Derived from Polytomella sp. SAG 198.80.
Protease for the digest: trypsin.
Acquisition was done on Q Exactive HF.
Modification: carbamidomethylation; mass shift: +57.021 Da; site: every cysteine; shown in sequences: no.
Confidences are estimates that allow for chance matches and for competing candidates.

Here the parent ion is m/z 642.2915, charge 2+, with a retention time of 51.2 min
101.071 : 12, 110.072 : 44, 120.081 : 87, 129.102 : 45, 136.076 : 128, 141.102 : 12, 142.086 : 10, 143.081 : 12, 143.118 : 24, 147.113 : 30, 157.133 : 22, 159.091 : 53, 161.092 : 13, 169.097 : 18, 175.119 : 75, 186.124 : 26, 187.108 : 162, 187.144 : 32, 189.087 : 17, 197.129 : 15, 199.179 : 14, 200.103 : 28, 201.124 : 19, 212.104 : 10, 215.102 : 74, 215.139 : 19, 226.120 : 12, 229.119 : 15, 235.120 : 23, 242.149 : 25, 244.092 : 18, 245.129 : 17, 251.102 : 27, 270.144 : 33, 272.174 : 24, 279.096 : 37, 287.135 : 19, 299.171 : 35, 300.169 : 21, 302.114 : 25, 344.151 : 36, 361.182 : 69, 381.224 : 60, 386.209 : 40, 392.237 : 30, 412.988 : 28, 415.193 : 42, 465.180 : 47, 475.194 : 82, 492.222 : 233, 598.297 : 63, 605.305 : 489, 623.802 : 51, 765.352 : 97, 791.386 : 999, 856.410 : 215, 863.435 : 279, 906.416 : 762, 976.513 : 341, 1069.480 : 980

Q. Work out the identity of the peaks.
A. 175.119 [y1+] | 361.182 [y3+] | 492.222 [y4+] | 605.305 [y5+] | 791.386 [y6+] | 906.416 [y7+] | 1069.480 [y8+] | 215.102 [b2+] | 287.135 [y2-NH3+] | 344.151 [y3-NH3+] | 475.194 [y4-NH3+] | 187.108 [a2+] | 251.102 [internal YD-CO] | 272.174 [internal WL-CO] | 279.096 [internal YD] | 300.169 [internal WL] | 302.114 [internal DW] | 465.180 [internal YDW] | 136.076 [Imm-Y] | 159.091 [Imm-W]

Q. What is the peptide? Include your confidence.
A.
1. DVYDWLMGER 99%